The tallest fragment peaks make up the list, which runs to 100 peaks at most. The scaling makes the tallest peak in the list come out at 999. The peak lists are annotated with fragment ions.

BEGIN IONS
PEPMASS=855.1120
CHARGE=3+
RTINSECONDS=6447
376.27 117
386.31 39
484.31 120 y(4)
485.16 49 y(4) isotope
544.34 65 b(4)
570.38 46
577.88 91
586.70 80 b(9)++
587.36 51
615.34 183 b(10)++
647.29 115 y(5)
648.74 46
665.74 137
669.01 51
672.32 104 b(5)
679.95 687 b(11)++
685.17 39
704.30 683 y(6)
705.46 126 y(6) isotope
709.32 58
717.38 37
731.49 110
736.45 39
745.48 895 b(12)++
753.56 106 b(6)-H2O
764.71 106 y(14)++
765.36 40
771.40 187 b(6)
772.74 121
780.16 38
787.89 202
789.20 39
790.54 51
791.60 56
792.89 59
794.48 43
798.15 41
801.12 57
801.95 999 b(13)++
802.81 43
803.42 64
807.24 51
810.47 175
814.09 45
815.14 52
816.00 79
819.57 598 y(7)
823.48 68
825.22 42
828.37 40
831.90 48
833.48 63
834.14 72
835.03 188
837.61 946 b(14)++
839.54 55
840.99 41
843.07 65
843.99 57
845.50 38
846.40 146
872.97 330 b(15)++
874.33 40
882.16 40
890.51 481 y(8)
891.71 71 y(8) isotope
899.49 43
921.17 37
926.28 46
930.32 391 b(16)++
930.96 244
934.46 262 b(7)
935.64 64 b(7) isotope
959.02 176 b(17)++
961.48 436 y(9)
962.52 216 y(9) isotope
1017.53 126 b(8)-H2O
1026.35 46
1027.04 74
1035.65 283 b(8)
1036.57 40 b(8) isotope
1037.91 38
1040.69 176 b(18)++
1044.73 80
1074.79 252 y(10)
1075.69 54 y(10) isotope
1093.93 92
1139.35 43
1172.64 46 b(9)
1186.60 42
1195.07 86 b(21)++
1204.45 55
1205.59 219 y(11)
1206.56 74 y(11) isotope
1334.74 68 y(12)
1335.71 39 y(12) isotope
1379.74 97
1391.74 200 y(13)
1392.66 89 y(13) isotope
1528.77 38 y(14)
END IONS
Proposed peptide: [+229.1629]-GTGVQVYTHGEMLAAN[+0.9840]GYPVLR [98%]
Modified residues: a TMT 6/10/11-plex tag on the N-terminus and deamidation on N16
Molecular formula: C111[13C]4H180N29[15N]O34S
Precursor error: +1.5 ppm
Bonds covered: 16 of 21

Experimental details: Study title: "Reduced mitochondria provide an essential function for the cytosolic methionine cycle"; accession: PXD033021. The specimen is from Paratrimastix pyriformis. Conditions of this sample: material: cells; tmt channels: differential centrifugation subcellular fractions (LOPIT). Digestion enzyme: trypsin. The fragmentation method was CID, and the measurements were made on Orbitrap Fusion. Fragment masses are of low resolution, good to about 0.5 m/z.